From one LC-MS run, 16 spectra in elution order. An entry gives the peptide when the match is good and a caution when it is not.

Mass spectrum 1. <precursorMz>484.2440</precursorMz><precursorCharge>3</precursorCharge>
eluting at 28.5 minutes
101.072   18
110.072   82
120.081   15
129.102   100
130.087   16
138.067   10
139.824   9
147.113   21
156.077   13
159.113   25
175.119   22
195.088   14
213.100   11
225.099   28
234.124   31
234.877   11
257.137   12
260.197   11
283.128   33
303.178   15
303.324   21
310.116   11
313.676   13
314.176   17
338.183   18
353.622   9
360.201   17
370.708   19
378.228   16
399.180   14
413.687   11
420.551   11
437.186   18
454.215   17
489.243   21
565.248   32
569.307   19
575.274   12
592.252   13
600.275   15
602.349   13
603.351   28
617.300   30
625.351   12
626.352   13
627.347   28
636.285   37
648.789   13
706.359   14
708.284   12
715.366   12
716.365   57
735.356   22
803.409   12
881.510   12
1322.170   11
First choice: HNANQAVVQEANR
Reliability: 0.99
PTMs: none
Calculated monoisotopic mass: 1449.7073 Da
Explained peaks: 101.072 [immonium Q], 110.072 [immonium H], 175.119 [y1], 283.128 [b5^2], 360.201 [y3], 437.186 [b4], 489.243 [y4], 565.248 [b5], 600.275 [y5-17], 617.300 [y5], 636.285 [b6], 716.365 [y6], 735.356 [b7]

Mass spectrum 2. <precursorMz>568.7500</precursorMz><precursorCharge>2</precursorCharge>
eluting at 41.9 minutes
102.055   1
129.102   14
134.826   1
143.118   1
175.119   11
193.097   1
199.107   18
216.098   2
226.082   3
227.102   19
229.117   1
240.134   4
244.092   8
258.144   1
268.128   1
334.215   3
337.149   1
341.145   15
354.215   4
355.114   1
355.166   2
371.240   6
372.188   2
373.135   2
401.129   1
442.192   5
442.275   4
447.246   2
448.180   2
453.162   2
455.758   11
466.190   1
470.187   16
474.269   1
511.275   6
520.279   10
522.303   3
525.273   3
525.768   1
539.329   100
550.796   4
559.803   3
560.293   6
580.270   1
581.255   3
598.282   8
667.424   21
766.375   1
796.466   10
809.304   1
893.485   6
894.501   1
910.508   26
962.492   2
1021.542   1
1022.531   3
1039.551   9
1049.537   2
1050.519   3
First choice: LDVDM(ox)DEQR
Reliability: 0.90
PTMs: oxidation on M5
Calculated monoisotopic mass: 1135.4816 Da
Explained peaks: 102.055 [immonium E], 175.119 [y1], 229.117 [b2], 809.304 [y6]

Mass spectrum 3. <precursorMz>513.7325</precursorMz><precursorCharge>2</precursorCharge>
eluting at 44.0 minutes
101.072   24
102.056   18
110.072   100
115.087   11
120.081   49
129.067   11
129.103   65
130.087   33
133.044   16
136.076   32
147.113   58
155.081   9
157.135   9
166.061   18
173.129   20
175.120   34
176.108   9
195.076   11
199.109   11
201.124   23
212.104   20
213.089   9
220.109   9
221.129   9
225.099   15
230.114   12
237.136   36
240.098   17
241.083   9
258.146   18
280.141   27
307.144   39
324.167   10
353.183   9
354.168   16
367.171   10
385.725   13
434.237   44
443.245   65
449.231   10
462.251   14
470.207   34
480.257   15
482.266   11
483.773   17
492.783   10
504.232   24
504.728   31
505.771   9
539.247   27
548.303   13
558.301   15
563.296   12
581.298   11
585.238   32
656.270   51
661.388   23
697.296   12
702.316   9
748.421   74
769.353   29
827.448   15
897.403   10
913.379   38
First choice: QELADYC(cam)K
Reliability: 0.99
PTMs: carbamidomethylation on C7
Calculated monoisotopic mass: 1025.4488 Da
Explained peaks: 101.072 [a1], 102.056 [immonium E], 129.103 [y1-18], 130.087 [y1-17], 133.044 [immonium C(cam)], 136.076 [immonium Y], 147.113 [y1], 230.114 [a2], 240.098 [b2-18], 241.083 [b2-17], 307.144 [y2], 353.183 [b3-18], 354.168 [b3-17], 470.207 [y3], 504.728 [parent-18^2], 539.247 [b5-18], 585.238 [y4], 656.270 [y5], 702.316 [b6-18], 769.353 [y6]

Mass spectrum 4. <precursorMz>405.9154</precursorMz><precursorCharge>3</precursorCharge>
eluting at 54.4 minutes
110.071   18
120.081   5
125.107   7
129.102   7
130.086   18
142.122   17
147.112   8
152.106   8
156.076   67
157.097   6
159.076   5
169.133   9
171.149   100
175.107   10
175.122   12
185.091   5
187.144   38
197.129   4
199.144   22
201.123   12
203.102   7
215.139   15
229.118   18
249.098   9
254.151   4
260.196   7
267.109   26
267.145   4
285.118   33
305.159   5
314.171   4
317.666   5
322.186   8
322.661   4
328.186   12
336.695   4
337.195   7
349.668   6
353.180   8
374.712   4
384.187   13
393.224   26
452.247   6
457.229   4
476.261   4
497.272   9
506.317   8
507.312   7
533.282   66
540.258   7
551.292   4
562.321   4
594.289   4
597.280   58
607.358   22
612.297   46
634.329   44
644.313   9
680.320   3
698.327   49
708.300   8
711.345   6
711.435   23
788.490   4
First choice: LNSILLHHIR
Reliability: 0.45
Next best: something unlisted [0.55]
Explained peaks: 110.071 [immonium H], 175.122 [y1], 562.321 [y4], 788.490 [y6]

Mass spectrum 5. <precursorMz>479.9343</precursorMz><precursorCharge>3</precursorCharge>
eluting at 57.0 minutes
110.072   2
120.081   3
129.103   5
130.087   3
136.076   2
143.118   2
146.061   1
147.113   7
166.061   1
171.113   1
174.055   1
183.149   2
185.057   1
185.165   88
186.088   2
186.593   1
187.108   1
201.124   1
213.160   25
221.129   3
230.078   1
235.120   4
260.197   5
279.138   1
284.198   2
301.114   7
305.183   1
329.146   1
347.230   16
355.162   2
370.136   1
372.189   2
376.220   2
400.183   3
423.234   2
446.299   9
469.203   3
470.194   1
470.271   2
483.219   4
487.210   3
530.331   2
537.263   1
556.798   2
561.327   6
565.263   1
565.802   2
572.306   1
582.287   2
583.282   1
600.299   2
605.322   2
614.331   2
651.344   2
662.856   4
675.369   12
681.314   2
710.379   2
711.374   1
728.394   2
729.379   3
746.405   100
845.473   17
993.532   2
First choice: LPPHTQIFQAGTK
Reliability: 0.99
PTMs: none
Calculated monoisotopic mass: 1436.7776 Da
Explained peaks: 110.072 [immonium H], 120.081 [immonium F], 129.103 [y1-18], 130.087 [y1-17], 147.113 [y1], 183.149 [a2], 305.183 [y3], 376.220 [y4], 556.798 [y10-18^2], 565.802 [y10^2], 605.322 [y11-18^2], 614.331 [y11^2], 651.344 [y6], 662.856 [y12^2], 993.532 [y9]
Likely interfering peptide: LVANDVSLK (2+, m/z 479.78): 213.160 [b2], 260.197 [y2], 284.198 [b3], 347.230 [y3], 446.299 [y4], 561.327 [y5], 675.369 [y6], 746.405 [y7], 845.473 [y8]

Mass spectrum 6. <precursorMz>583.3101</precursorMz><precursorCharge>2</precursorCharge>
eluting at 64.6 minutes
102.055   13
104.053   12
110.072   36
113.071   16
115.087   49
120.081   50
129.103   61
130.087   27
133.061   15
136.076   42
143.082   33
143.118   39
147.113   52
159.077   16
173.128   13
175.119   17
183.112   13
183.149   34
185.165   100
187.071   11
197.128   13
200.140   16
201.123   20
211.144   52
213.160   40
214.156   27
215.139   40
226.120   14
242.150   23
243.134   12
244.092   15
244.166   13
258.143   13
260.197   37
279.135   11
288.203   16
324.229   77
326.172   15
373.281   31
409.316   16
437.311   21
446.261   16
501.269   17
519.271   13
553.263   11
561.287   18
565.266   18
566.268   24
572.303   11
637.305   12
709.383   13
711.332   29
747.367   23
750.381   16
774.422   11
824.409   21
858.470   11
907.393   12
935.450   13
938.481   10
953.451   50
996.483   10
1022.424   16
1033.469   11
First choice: LVELSANEYK
Reliability: 0.99
PTMs: none
Calculated monoisotopic mass: 1164.6027 Da
Explained peaks: 102.055 [immonium E], 129.103 [y1-18], 130.087 [y1-17], 136.076 [immonium Y], 147.113 [y1], 185.165 [a2], 213.160 [b2], 553.263 [y4], 709.383 [b7-18], 711.332 [y6], 824.409 [y7], 935.450 [y8-18], 953.451 [y8]

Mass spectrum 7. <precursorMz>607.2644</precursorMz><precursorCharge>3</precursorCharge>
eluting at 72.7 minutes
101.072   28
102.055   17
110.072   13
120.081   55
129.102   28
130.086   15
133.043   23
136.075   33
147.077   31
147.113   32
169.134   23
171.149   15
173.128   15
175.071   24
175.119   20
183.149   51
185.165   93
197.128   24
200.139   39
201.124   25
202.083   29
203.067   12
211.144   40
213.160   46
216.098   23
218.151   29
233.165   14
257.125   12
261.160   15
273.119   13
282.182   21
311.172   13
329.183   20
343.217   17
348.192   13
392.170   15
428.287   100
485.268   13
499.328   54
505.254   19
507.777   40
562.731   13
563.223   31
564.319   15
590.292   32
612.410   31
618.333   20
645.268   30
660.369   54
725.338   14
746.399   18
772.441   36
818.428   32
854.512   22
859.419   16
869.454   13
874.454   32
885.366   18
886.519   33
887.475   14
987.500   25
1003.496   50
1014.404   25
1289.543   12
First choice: DSNTLFQEC(cam)SHYYR
Reliability: 0.90
PTMs: carbamidomethylation on C9
Calculated monoisotopic mass: 1818.7631 Da
Explained peaks: 101.072 [immonium Q], 102.055 [immonium E], 110.072 [immonium H], 120.081 [immonium F], 133.043 [immonium C(cam)], 136.075 [immonium Y], 175.071 [a2], 175.119 [y1], 203.067 [b2], 562.731 [y8-18^2], 563.223 [y8-17^2], 645.268 [y9^2], 725.338 [y5], 885.366 [y6], 1014.404 [y7], 1289.543 [y9]

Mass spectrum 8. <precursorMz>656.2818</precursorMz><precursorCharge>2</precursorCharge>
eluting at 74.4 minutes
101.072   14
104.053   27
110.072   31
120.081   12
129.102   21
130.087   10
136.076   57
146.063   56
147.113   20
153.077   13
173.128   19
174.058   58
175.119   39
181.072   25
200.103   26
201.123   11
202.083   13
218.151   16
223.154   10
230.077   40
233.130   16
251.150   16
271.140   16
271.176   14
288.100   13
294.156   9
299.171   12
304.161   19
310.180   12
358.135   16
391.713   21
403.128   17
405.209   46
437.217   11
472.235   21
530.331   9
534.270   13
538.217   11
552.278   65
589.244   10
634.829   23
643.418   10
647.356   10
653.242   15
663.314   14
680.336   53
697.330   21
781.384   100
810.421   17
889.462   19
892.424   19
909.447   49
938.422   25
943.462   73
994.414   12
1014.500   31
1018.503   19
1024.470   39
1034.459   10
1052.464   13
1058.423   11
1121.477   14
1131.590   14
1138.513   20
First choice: (ac)-MNDQTQFTER
Reliability: 0.99
PTMs: acetylation on the N-terminus
Calculated monoisotopic mass: 1310.5561 Da
Explained peaks: 101.072 [immonium Q], 104.053 [immonium M], 120.081 [immonium F], 146.063 [a1], 174.058 [b1], 175.119 [y1], 202.083 [internal ND-28], 230.077 [internal ND], 288.100 [b2], 304.161 [y2], 358.135 [internal NDQ], 403.128 [b3], 405.209 [y3], 534.270 [y4-18], 552.278 [y4], 663.314 [y5-17], 680.336 [y5], 781.384 [y6], 892.424 [y7-17], 909.447 [y7], 1024.470 [y8], 1121.477 [y9-17], 1138.513 [y9]

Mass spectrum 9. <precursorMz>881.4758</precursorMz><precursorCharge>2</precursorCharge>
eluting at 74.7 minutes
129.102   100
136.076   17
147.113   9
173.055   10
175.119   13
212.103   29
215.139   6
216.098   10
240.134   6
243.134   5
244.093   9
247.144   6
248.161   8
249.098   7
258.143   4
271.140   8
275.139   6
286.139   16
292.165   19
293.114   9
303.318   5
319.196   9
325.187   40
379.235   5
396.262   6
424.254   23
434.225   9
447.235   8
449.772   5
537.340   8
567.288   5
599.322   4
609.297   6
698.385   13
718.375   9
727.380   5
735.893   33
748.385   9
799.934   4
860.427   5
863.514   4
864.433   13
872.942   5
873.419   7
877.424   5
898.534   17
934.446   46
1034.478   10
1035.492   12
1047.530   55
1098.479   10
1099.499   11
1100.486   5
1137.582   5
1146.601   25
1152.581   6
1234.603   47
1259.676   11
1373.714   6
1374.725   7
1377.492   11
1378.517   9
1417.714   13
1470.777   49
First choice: YKPNLVLGENSLDATK
Reliability: 0.99
PTMs: none
Calculated monoisotopic mass: 1760.9309 Da
Explained peaks: 129.102 [y1-18], 136.076 [immonium Y], 147.113 [y1], 248.161 [y2], 275.139 [b2-17], 292.165 [b2], 319.196 [y3], 325.187 [internal PNL], 424.254 [internal PNLV], 434.225 [y4], 537.340 [internal PNLVL], 599.322 [b5-17], 698.385 [b6-17], 727.380 [y14-17^2], 735.893 [y14^2], 748.385 [y7], 799.934 [y15^2], 877.424 [y8], 934.446 [y9], 1047.530 [y10], 1146.601 [y11], 1259.676 [y12], 1373.714 [y13], 1374.725 [y13 M+1], 1470.777 [y14]

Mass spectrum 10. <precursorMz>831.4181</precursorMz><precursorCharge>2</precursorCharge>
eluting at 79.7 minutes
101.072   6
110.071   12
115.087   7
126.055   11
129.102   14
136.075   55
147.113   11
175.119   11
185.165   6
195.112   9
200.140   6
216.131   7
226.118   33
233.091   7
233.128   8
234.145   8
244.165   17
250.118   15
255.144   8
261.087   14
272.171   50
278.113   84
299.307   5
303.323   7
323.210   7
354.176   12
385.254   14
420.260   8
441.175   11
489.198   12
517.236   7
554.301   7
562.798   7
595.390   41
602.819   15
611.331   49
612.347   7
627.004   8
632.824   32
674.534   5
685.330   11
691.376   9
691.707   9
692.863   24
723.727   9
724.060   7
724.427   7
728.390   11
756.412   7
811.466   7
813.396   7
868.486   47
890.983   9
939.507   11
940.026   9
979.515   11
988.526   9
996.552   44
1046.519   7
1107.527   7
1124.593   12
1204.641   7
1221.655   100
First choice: YNYPQQGSEPLLPR
Reliability: 0.99
PTMs: none
Calculated monoisotopic mass: 1660.8209 Da
Explained peaks: 101.072 [immonium Q], 136.075 [immonium Y], 175.119 [y1], 226.118 [internal PQ], 250.118 [a2], 255.144 [y2-17], 261.087 [b2-17], 272.171 [y2], 278.113 [b2], 354.176 [internal PQQ], 385.254 [y3], 441.175 [b3], 517.236 [internal YPQQ], 595.390 [y5], 602.819 [y11-17^2], 611.331 [y11^2], 692.863 [y12^2], 724.427 [y6], 811.466 [y7], 868.486 [y8], 979.515 [y9-17], 996.552 [y9], 1124.593 [y10], 1221.655 [y11]

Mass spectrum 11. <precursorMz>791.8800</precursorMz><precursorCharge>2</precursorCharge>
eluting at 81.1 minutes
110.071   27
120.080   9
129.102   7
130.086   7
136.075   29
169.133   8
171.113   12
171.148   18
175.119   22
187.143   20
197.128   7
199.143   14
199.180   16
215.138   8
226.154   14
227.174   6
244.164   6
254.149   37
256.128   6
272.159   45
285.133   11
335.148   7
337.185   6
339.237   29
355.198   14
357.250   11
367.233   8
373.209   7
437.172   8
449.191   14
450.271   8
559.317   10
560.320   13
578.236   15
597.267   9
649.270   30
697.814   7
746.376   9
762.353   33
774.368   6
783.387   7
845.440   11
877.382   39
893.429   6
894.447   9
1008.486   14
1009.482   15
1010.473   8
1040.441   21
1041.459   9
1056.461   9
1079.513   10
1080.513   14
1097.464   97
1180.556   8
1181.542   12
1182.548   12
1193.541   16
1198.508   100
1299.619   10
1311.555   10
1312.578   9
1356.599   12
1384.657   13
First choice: LGTITGYDLAENC(cam)R
Reliability: 0.99
PTMs: carbamidomethylation on C13
Calculated monoisotopic mass: 1581.7457 Da
Explained peaks: 136.075 [immonium Y], 171.113 [b2], 175.119 [y1], 187.143 [internal TI-28], 197.128 [internal TI-18], 215.138 [internal TI], 244.164 [a3], 254.149 [b3-18], 272.159 [b3], 335.148 [y2], 367.233 [b4-18], 373.209 [internal GTIT], 449.191 [y3], 578.236 [y4], 649.270 [y5], 697.814 [y12-18^2], 762.353 [y6], 877.382 [y7], 1040.441 [y8], 1097.464 [y9], 1198.508 [y10]

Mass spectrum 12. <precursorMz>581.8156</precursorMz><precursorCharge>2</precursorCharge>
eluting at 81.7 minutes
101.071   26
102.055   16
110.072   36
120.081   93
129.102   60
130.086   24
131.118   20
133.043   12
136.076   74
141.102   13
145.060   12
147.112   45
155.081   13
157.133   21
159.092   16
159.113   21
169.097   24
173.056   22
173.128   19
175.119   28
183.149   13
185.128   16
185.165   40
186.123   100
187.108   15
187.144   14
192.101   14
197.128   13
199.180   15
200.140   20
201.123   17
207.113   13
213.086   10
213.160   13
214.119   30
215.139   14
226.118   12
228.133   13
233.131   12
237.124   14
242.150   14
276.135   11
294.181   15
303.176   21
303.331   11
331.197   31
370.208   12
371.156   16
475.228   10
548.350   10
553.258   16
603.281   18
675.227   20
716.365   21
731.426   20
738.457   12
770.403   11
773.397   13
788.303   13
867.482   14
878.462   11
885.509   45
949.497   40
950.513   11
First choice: NVAM(ox)DVASIVK
Reliability: 0.90
PTMs: oxidation on M4
Calculated monoisotopic mass: 1161.6064 Da
Explained peaks: 129.102 [y1-18], 130.086 [y1-17], 147.112 [y1], 186.123 [a2], 214.119 [b2], 731.426 [y7], 878.462 [y8], 949.497 [y9]
Likely interfering peptide: DPEM(ox)GEIIQLQGDQR (3+, m/z 582.28): 175.119 [y1], 213.086 [b2], 303.176 [y2], 475.228 [y4], 603.281 [y5], 675.227 [b6], 716.365 [y6]

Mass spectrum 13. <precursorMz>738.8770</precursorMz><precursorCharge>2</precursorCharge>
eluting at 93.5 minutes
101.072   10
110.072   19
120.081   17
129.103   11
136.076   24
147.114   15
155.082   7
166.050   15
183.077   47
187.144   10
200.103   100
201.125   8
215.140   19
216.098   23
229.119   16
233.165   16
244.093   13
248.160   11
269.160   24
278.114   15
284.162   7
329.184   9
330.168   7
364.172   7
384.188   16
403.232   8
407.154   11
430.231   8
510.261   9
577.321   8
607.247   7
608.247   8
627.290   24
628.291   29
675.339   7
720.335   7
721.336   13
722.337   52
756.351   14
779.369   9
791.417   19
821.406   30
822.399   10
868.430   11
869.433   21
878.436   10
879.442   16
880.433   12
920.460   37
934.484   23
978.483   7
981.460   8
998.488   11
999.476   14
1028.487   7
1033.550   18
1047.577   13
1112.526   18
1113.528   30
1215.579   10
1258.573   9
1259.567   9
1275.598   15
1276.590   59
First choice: LDTNLEDVTDITK
Reliability: 0.90
PTMs: none
Calculated monoisotopic mass: 1475.7355 Da
Explained peaks: 129.103 [y1-18], 147.114 [y1], 201.125 [a2], 229.119 [b2], 248.160 [y2], 330.168 [b3], 577.321 [y5], 791.417 [y7], 920.460 [y8], 1033.550 [y9]
Likely interfering peptide: ITSQLIVPDSFEK (2+, m/z 738.90): 215.140 [b2], 430.231 [b4], 510.261 [y4], 722.337 [y6], 821.406 [y7], 1047.577 [y9]

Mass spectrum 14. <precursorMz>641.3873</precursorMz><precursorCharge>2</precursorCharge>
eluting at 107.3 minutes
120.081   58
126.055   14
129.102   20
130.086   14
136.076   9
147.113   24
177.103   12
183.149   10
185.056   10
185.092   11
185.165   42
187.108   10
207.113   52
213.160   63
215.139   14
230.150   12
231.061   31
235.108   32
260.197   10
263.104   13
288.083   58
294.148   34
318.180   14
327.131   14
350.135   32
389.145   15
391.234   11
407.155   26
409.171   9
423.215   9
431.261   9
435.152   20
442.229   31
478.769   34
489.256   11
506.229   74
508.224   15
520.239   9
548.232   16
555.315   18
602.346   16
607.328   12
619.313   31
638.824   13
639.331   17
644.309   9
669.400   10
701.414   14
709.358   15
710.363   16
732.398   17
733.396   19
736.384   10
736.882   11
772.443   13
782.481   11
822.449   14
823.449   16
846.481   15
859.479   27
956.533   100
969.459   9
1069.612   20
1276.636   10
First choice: IVLPSAVIWQR
Reliability: 0.99
PTMs: none
Calculated monoisotopic mass: 1280.7605 Da
Explained peaks: 185.165 [a2], 213.160 [b2], 478.769 [y8^2], 489.256 [y3], 602.346 [y4], 701.414 [y5], 772.443 [y6], 859.479 [y7], 956.533 [y8], 1069.612 [y9]

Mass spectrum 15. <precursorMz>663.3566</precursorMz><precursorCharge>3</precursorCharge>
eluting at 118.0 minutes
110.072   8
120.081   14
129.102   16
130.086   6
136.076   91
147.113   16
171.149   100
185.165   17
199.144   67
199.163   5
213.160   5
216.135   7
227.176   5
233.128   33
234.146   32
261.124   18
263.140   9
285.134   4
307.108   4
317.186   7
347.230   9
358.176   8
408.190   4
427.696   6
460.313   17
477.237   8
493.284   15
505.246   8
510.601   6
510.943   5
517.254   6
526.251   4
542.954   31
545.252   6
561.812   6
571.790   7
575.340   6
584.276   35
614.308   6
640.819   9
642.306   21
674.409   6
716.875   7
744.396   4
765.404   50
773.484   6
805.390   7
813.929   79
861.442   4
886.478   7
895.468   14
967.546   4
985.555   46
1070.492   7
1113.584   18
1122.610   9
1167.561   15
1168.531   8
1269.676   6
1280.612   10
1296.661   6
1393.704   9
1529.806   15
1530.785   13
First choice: VVYPPYFHPDVVDLLSK
Reliability: 0.99
PTMs: none
Calculated monoisotopic mass: 1987.0455 Da
Explained peaks: 110.072 [immonium H], 120.081 [immonium F], 129.102 [y1-18], 130.086 [y1-17], 136.076 [immonium Y], 147.113 [y1], 171.149 [a2], 199.144 [b2], 216.135 [y2-18], 227.176 [internal LL], 233.128 [internal YP-28], 234.146 [y2], 261.124 [internal YP], 263.140 [internal VY], 285.134 [internal FH], 347.230 [y3], 358.176 [internal YPP], 408.190 [internal PYF], 460.313 [y4], 493.284 [y9^2], 505.246 [internal PPYF], 526.251 [internal PDVVD], 542.954 [y14^3], 545.252 [internal PYFH], 561.812 [y10^2], 575.340 [y5], 642.306 [internal PPYFH], 674.409 [y6], 716.875 [y12^2], 765.404 [y13^2], 773.484 [y7], 813.929 [y14^2], 895.468 [y15^2], 967.546 [y9-18], 985.555 [y9], 1122.610 [y10], 1269.676 [y11], 1296.661 [b11-18], 1529.806 [y13]

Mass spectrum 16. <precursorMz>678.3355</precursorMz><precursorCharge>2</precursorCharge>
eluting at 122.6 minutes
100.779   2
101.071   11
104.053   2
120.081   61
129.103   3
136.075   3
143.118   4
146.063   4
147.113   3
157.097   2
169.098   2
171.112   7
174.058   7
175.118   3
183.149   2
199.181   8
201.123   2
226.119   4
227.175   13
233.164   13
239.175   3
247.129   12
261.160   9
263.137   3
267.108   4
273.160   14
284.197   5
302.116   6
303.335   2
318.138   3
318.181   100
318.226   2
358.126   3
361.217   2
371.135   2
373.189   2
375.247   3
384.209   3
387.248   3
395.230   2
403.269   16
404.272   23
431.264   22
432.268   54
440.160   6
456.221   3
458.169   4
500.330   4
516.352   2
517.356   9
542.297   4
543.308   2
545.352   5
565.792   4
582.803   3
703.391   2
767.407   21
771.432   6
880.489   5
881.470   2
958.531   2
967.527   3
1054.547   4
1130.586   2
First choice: (ac)-MQSSLPQFTFK
Reliability: 0.99
PTMs: acetylation on the N-terminus
Calculated monoisotopic mass: 1354.6591 Da
Explained peaks: 101.071 [immonium Q], 104.053 [immonium M], 120.081 [immonium F], 129.103 [y1-18], 146.063 [a1], 147.113 [y1], 174.058 [b1], 302.116 [b2], 371.135 [b3-18], 373.189 [internal PQF], 384.209 [y6^2], 395.230 [y3], 458.169 [b4-18], 542.297 [y4], 582.803 [y10-18^2], 767.407 [y6], 880.489 [y7], 967.527 [y8], 1054.547 [y9]

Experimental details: Proteins were digested with trypsin. The method of fragmentation was HCD.